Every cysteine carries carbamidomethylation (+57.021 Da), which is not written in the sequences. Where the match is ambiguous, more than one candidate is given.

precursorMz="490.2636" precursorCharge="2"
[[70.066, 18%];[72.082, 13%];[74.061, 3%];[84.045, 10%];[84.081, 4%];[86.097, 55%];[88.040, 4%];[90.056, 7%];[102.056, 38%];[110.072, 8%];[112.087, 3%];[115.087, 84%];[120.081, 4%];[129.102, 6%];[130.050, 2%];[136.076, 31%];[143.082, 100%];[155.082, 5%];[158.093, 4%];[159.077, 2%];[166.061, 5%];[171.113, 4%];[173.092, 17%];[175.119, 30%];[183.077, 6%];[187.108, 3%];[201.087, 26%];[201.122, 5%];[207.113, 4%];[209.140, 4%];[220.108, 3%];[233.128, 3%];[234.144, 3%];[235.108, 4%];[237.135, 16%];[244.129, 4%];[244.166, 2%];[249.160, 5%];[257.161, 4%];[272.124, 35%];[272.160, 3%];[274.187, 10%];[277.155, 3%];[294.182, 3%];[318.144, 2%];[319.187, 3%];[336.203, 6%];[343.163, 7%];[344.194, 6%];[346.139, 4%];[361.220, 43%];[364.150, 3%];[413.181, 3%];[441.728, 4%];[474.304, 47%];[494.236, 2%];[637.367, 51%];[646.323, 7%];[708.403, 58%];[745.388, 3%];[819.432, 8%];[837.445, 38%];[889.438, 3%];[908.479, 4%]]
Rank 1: AAEAYLSVR (0.99)
PTMs: none | Precursor error: -0.8 ppm | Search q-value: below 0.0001 | Source protein: Conserved domain protein (MXAN_0751, Q1DEA6) | Residues: 83-91 | Protein's organism: Myxococcus xanthus | Observed mass: 978.513 Da | Order not shown by the fragments: none
Marked peaks: 175.119: y1, 274.187: y2, 361.220: y3, 474.304: y4, 637.367: y5, 319.187: y5(2+), 708.403: y6, 837.445: y7, 908.479: y8, 143.082: b2, 272.124: b3, 343.163: b4, 158.093: y1-17, 257.161: y2-17, 344.194: y3-17, 819.432: y7-18, 115.087: a2, 244.129: a3, 173.092: int AE-28, 183.077: int AE-18, 187.108: int SV, 201.087: int AE, 201.122: int LS, 207.113: int AY-28, 235.108: int AY, 249.160: int YL-28, 277.155: int YL, 346.139: int EAY-18, 364.150: int EAY, 72.082: Imm-V, 84.045: Imm-E-18, 86.097: Imm-L/I, 102.056: Imm-E, 112.087: Imm-R-17, 136.076: Imm-Y

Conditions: organism=Myxococcus xanthus DK 1622. Sample details: strain: DK1622 derivative. Protein digestion was performed with trypsin. Instrument: Q Exactive.